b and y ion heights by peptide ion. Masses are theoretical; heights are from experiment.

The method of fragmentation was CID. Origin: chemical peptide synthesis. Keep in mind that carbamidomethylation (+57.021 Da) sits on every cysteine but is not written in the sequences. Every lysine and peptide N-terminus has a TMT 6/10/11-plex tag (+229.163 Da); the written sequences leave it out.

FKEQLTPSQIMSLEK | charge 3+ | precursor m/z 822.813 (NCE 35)
367.752:2 b2(2+)
376.276:22 y1
377.239:5 b1
418.741:3 y5(2+)
432.273:12 b3(2+)
496.302:28 b4(2+)
505.318:33 y2
539.312:4 y7(2+)
552.845:35 b5(2+)
582.828:2 y8(2+)
603.368:100 b6(2+)
618.402:23 y3
631.355:11 y9(2+)
651.895:2 b7(2+)
681.879:5 y10(2+)
695.411:13 b8(2+)
705.434:58 y4
734.497:3 b2
738.421:1 y11(2+)
759.440:71 b9(2+)
802.450:15 y12(2+)
815.982:1 b10(2+)
836.475:61 y5
863.539:5 b3
881.502:24 b11(2+)
925.018:17 b12(2+)
949.559:23 y6
981.560:12 b13(2+)
991.598:5 b4
1045.600:3 y14(2+)
1046.082:14 b14(2+)
1077.618:7 y7
1104.682:13 b5
1164.650:6 y8
1205.729:37 b6
1261.702:43 y9
1302.782:5 b7
1362.750:6 y10
1389.814:2 b8
1475.834:1 y11
1517.873:2 b9
1603.893:2 y12

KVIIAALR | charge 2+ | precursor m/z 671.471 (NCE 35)
272.184:4 y5(2+)
288.203:6 y2
359.240:9 y3
378.261:1 y7(2+)
430.277:10 y4
456.836:35 b4(2+)
492.355:60 b5(2+)
527.873:99 b6(2+)
543.361:13 y5
584.415:100 b7(2+)
587.428:44 b1
656.445:27 y6
686.497:15 b2
755.514:39 y7
799.581:23 b3
912.665:26 b4
983.702:23 b5
1054.739:37 b6
1167.823:61 b7

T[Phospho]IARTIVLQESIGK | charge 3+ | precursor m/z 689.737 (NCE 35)
273.694:1 y3(2+)
317.210:1 y4(2+)
376.276:35 y1
411.184:9 b1
426.731:11 b5(2+)
433.297:100 y2
445.761:2 y6(2+)
483.273:21 b6(2+)
502.303:9 y7(2+)
524.268:8 b2
532.807:52 b7(2+)
546.381:33 y3
551.837:1 y8(2+)
589.349:22 b8(2+)
595.305:50 b3
608.379:2 y9(2+)
633.413:75 y4
653.378:68 b9(2+)
658.903:30 y10(2+)
717.900:76 b10(2+)
736.954:12 y11(2+)
751.406:8 b4
761.416:32 b11(2+)
762.456:47 y5
772.472:23 y12(2+)
817.958:27 b12(2+)
829.014:54 y13(2+)
846.468:25 b13(2+)
852.454:1 b5
890.514:19 y6
965.538:6 b6
1003.599:20 y7
1064.607:6 b7
1102.667:9 y8
1177.691:5 b8
1215.751:1 y9
1316.799:3 y10

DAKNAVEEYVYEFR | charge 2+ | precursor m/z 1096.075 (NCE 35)
322.187:3 y2
345.197:2 b1
593.845:3 b7(2+)
614.293:3 y4
658.367:6 b8(2+)
713.362:3 y5
739.898:11 b9(2+)
773.492:3 b3
789.432:9 b10(2+)
870.964:4 b11(2+)
876.425:10 y6
887.535:5 b4
888.462:3 y12(2+)
923.980:100 y13(2+)
935.485:7 b12(2+)
958.572:5 b5
1005.468:9 y7
1009.020:5 b13(2+)
1057.641:7 b6
1134.510:6 y8
1186.683:7 b7
1233.579:5 y9
1304.616:5 y10
1315.726:8 b8
1418.659:5 y11
1478.789:3 b9
1577.858:3 b10
1740.921:2 b11
1775.917:1 y12
1846.954:3 y13
1869.964:6 b12

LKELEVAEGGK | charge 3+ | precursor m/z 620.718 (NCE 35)
345.703:1 y5(2+)
350.760:4 b2(2+)
376.276:8 y1
415.281:44 b3(2+)
433.297:15 y2
471.823:20 b4(2+)
490.319:59 y3
536.344:100 b5(2+)
585.879:73 b6(2+)
621.397:3 b7(2+)
685.918:80 b8(2+)
690.398:47 y5
700.512:2 b2
714.429:21 b9(2+)
742.940:5 b10(2+)
789.467:15 y6
829.555:3 b3
918.509:6 y7
942.639:2 b4
1031.593:5 y8
1071.681:5 b5
1170.750:2 b6
1241.787:1 b7

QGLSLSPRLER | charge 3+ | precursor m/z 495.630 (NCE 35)
175.119:17 y1
304.162:1 y2
335.703:7 y5(2+)
358.229:6 b1
379.219:3 y6(2+)
415.250:7 b2
417.246:5 y3
435.761:2 y7(2+)
479.277:8 y8(2+)
528.334:13 b3
534.822:10 b8(2+)
535.819:3 y9(2+)
564.330:20 y10(2+)
591.364:2 b9(2+)
615.366:24 b4
655.885:100 b10(2+)
670.399:3 y5
728.450:10 b5
757.432:2 y6
815.482:6 b6

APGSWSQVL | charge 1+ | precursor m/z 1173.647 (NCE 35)
455.282:2 b3
542.314:7 b4
728.393:15 b5
815.425:13 b6
873.446:100 y8
943.484:52 b7
1042.552:88 b8

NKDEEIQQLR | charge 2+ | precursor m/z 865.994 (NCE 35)
288.203:1 y2
344.213:1 b1
416.262:3 y3
537.795:5 b5(2+)
544.320:4 y4
594.337:3 b6(2+)
657.404:39 y5
658.367:16 b7(2+)
694.391:5 y9(2+)
701.471:7 b2
722.396:32 b8(2+)
778.938:23 b9(2+)
786.447:23 y6
816.498:100 b3
915.489:83 y7
945.541:13 b4
1030.516:9 y8
1074.583:28 b5
1187.667:9 b6
1315.726:9 b7
1387.774:3 y9
1443.784:9 b8
1556.868:17 b9

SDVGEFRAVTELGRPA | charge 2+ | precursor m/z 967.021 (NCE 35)
400.230:2 y4
432.229:10 b2
513.314:11 y5
531.298:2 b3
588.319:3 b4
608.844:12 y11(2+)
642.357:2 y6
673.365:1 y12(2+)
701.875:3 y13(2+)
710.867:4 b11(2+)
717.362:12 b5
743.405:5 y7
751.410:100 y14(2+)
767.409:4 b12(2+)
795.920:6 b13(2+)
808.923:6 y15(2+)
842.473:4 y8
864.430:7 b6
873.970:51 b14(2+)
913.510:12 y9
922.497:34 b15(2+)
1020.531:3 b7
1069.611:1 y10
1091.568:1 b8
1190.637:2 b9
1216.680:10 y11
1345.722:1 y12
1402.744:2 y13
1420.727:9 b11
1501.812:3 y14
1533.811:2 b12
1590.833:2 b13

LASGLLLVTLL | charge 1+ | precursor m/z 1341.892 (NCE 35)
414.291:1 b2
501.323:3 b3
558.386:5 y5
671.470:18 y6
784.554:35 y7
897.597:65 b7
996.665:100 b8
1097.713:52 b9
1210.797:29 b10

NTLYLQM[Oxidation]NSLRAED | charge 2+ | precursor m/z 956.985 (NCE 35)
344.213:9 b1
445.261:10 b2
490.226:5 y4
540.243:5 y9(2+)
558.345:24 b3
603.310:5 y5
690.342:7 y6
721.408:32 b4
734.859:1 y12(2+)
785.383:5 y13(2+)
790.427:25 b11(2+)
804.385:10 y7
825.945:8 b12(2+)
834.492:31 b5
890.467:100 b13(2+)
962.551:14 b6
1079.479:8 y9
1109.586:3 b7
1192.563:16 y10
1223.629:5 b8
1310.661:3 b9
1355.626:11 y11
1423.745:5 b10
1468.710:7 y12
1569.758:5 y13

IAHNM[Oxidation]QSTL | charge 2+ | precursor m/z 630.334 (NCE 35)
233.150:1 y2
333.200:7 b4(2+)
343.254:6 b1
406.718:21 b5(2+)
414.291:8 b2
448.240:5 y4
470.747:100 b6(2+)
514.263:64 b7(2+)
551.350:33 b3
564.787:29 b8(2+)
595.276:5 y5
665.393:14 b4
709.319:7 y6
812.429:17 b5
846.377:5 y7
917.415:5 y8
940.487:4 b6
1027.519:1 b7

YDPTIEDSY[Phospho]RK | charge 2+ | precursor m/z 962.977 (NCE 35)
376.276:5 y1
393.234:6 b1
508.260:100 b2
660.824:26 y8(2+)
706.361:3 b4
709.350:28 y9(2+)
766.863:4 y10(2+)
775.406:2 y3
819.445:5 b5
862.439:27 y4
948.488:6 b6
977.465:5 y5
1063.515:25 b7
1106.508:2 y6
1219.592:2 y7
1320.640:13 y8
1417.693:73 y9
1532.719:2 y10
1549.677:2 b10